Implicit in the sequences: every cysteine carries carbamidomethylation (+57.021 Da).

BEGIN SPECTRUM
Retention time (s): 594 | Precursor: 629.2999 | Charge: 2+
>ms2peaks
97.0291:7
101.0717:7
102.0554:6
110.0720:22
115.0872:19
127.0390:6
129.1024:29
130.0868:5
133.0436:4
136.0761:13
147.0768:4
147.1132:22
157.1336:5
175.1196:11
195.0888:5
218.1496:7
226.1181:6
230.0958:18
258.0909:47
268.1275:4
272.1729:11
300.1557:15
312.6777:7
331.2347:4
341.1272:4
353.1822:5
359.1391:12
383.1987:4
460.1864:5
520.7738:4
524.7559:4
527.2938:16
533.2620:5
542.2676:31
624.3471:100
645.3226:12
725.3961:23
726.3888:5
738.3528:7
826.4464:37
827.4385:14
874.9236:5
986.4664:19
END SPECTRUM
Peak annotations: 133.0436 C(cam) immonium | 147.0768 a2 | 175.1196 y1 | 230.0958 int PC-CO | 258.0909 int PC | 272.1729 y2 | 300.1557 int TTP | 312.6777 y6^2 | 341.1272 int PCT-H2O | 353.1822 int PPSA | 359.1391 int PCT | 460.1864 int PCTT | 527.2938 y5 | 533.2620 y10-H2O^2 | 542.2676 y10^2 | 624.3471 y6 | 725.3961 y7 | 826.4464 y8 | 986.4664 y9
Best match: SSPCTTPPSAPR 99%
PTMs: only the fixed ones
Formula: C51H84N16O19S
Monoisotopic mass: 1256.5819 Da
Error: +2.6 ppm
Intensity explained: 63%
Protein: Ephrin type-B receptor 4 (Ephb4, P54761)
Position in protein: 317-328

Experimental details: Species sampled: Mus musculus. Proteolysis was carried out with trypsin. The mass spectrometer was Q Exactive.